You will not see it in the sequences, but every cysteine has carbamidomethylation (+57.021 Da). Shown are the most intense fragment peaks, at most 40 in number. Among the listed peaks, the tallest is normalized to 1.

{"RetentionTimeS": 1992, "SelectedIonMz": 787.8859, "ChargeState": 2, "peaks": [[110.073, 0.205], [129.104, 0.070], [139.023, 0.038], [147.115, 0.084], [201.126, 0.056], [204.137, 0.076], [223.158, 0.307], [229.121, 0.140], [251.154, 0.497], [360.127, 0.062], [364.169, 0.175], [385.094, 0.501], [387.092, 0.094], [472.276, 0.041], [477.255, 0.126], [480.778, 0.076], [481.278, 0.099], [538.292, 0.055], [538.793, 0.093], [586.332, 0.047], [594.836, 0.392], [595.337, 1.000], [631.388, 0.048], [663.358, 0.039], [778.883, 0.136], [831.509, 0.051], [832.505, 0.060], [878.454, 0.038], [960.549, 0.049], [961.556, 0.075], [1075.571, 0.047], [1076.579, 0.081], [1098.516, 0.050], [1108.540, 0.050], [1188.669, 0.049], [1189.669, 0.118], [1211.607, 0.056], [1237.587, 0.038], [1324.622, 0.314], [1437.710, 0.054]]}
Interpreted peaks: 147.115 -> y1, 204.137 -> y2, 364.169 -> y3, 477.255 -> y4, 663.358 -> y6, 878.454 -> y8, 1108.540 -> y10, 1237.587 -> y11, 1324.622 -> y12, 1437.710 -> y13, 251.154 -> b2, 1098.516 -> b10, 1211.607 -> b11, 129.104 -> y1-H2O, 223.158 -> a2, 778.883 -> precursor-H2O++, 201.126 -> internal LS, 110.073 -> imm. H
Candidate: HLSETENTSVLCGK [99%]
Formula: C64H107N19O25S; Precursor error: +10.6 ppm; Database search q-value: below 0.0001; Observed mass: 1573.757 Da; Residues the ladder does not order: T5-E6, N7-T8, S9-V10

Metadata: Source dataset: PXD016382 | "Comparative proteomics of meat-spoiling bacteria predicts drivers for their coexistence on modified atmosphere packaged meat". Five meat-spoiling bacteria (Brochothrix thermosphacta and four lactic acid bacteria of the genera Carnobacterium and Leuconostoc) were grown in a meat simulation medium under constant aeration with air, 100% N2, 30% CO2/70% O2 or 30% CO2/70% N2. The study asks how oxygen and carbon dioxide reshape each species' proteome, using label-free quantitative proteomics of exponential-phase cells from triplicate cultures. Experimental condition: material: bacterial cells; medium: meat simulation medium; time: exponential growth phase. Proteins were proteolysed with trypsin. Peptides were fragmented with HCD and the spectra were recorded on Q Exactive HF-X.